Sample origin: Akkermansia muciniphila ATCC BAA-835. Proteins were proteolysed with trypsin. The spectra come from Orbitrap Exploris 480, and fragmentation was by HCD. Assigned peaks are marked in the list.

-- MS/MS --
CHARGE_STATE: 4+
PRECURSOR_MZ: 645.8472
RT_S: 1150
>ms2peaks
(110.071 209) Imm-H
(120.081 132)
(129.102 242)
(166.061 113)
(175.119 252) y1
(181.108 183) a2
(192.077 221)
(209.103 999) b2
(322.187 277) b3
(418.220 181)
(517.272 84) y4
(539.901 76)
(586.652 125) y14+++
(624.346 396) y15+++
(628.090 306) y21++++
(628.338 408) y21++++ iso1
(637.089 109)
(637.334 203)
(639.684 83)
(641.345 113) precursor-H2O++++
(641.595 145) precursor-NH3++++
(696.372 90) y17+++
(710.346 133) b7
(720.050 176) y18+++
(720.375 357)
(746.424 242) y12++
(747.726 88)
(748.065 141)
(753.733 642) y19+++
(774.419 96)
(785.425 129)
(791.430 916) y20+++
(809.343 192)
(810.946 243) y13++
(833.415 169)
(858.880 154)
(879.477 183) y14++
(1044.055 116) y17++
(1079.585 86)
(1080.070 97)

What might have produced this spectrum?
AHLTATDLHEHRLPTLKENLDR
Confidence: confident, 99%
Alternatives: none close